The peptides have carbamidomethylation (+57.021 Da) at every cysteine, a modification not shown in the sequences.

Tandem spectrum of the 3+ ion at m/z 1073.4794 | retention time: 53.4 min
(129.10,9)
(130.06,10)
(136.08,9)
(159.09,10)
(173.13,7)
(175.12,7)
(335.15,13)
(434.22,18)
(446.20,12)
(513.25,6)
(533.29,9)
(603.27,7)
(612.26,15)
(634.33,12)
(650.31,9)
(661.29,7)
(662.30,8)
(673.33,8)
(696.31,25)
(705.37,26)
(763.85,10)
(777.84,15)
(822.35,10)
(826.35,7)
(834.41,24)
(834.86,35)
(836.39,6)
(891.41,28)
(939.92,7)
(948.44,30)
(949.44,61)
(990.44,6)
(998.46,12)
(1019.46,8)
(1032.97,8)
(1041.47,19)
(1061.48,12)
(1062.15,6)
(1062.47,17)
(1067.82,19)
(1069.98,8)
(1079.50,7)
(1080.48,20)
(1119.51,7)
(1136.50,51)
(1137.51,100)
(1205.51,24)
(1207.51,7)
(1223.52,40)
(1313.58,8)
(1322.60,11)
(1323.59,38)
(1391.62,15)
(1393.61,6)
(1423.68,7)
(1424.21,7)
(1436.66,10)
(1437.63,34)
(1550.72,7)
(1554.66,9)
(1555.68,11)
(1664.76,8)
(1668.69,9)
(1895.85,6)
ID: VEFHHGDQWSPAYNLNWGMN(deam)EATVVCR
Chance of being right: 99%
Other possibilities: none
PTMs: deamidation on N20 | Molecular formula: C142H200N40O43S2 | Theoretical neutral mass: 3217.4134 Da | Precursor error: +0.9 ppm | Explained intensity: 87% | Backbone bonds with an ion: 20 of 26 | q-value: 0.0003 | Measured neutral mass: 3217.416 Da | Residues the ladder does not order: V1-H4, G6-D7, Q8-W9, P11-A12
Peak identities: 175.12 [y1 +R], 335.15 [y2 +C], 434.22 [y3 +V], 533.29 [y4 +V], 634.33 [y5 +T], 705.37 [y6 +A], 834.41 [y7 +E], 949.44 [y8 +N(deam)], 1080.48 [y9 +M], 1137.51 [y10 +G], 1323.59 [y11 +W], 662.30 [y11^2], 1437.63 [y12 +N], 1550.72 [y13 +L], 1664.76 [y14 +N], 998.46 [y17^2 +PAY], 513.25 [b4], 650.31 [b5 +H], 822.35 [b7 +GD], 1136.50 [b9 +QW], 1223.52 [b10 +S], 612.26 [b10^2], 1391.62 [b12 +PA], 696.31 [b12^2], 1554.66 [b13 +Y], 777.84 [b13^2], 1668.69 [b14 +N], 834.86 [b14^2], 891.41 [b15^2 +L], 1895.85 [b16 +N], 948.44 [b16^2], 1041.47 [b17^2 +W], 1069.98 [b18^2 +G], 1062.47 [y9-H2O], 1119.51 [y10-H2O], 1205.51 [b10-H2O], 603.27 [b10-H2O^2], 826.35 [b14-NH3^2], 939.92 [b16-NH3^2], 1032.97 [b17-NH3^2], 1061.48 [b18-NH3^2], 1067.82 [prec-NH3^3], 446.20 [internal PAYN], 673.33 [internal PAYNLN], 136.08 [imm Y], 159.09 [imm W], 1555.68 [b13 M+1]

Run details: The specimen is from Scophthalmus maximus. Experimental condition: material: liver lipid droplets; time: 48 hours post-injection; treatment: PBS injection (control). Protein digestion was performed with trypsin. MS instrument: Q Exactive HF | fragmentation: HCD.